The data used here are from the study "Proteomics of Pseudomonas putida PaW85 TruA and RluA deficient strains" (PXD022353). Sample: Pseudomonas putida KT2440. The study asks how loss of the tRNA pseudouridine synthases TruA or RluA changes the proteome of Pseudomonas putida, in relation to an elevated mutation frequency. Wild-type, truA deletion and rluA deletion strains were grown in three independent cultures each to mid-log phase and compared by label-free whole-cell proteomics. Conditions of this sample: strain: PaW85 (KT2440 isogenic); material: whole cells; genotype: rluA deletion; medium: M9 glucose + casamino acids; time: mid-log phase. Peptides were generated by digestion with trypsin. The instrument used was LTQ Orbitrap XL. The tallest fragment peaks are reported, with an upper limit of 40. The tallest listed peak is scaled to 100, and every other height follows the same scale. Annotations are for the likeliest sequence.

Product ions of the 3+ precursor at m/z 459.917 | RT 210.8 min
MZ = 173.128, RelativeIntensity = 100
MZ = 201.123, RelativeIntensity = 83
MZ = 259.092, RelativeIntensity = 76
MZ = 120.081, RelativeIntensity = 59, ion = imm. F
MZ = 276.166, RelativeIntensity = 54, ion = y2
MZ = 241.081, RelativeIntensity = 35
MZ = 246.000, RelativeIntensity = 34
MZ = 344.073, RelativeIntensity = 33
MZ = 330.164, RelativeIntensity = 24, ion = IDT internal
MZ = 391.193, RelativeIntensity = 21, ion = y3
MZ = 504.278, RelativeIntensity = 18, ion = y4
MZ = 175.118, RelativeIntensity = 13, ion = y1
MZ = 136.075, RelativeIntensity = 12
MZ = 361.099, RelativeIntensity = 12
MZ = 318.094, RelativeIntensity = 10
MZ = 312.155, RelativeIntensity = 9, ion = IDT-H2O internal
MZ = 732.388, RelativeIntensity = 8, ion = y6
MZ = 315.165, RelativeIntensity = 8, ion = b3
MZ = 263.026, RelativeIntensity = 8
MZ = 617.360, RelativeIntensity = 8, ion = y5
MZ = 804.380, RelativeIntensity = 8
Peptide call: NSIFALDLIDTR - 50%; alternatively NSIFALDIIDTR - 50%